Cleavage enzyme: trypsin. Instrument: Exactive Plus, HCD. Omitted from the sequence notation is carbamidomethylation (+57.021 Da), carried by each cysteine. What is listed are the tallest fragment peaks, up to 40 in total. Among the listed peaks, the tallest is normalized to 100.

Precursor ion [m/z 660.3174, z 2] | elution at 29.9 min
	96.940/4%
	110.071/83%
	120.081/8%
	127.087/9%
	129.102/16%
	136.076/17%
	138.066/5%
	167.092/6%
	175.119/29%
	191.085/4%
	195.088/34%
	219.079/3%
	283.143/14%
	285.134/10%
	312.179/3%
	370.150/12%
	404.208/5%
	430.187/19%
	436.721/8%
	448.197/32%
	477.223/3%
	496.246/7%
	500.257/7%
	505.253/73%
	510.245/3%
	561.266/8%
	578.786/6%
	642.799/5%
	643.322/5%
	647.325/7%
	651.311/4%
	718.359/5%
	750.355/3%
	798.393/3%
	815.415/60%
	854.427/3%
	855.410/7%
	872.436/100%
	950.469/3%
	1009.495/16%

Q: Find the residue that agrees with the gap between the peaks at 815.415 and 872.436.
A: A gap of 57.021 fits glycine (G), residue mass 57.021.

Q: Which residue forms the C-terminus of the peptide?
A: Arginine [R].

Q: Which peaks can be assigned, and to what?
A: 175.119 y(1) +R, 312.179 y(2) +H, 500.257 y(4) +ST, 647.325 y(5) +F, 718.359 y(6) +A, 815.415 y(7) +P, 872.436 y(8) +G, 436.721 y(8)++, 1009.495 y(9) +H, 505.253 y(9)++, 578.786 y(10)++ +F, 448.197 b(3) +YFH, 798.393 y(7)-NH3, 854.427 y(8)-H2O, 855.410 y(8)-NH3, 496.246 y(9)-H2O++, 430.187 b(3)-H2O, 283.143 a(2), 651.311 precursor-H2O++, 167.092 internal-HG-CO, 195.088 internal-HG, 285.134 internal-FH, 110.071 Imm-H, 120.081 Imm-F, 136.076 Imm-Y

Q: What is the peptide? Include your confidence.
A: YFHGPAFSTHR
Chance of being right: 0.99

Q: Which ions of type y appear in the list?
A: y1, y2, y4, y5, y6, y7, y8, y9 and y10.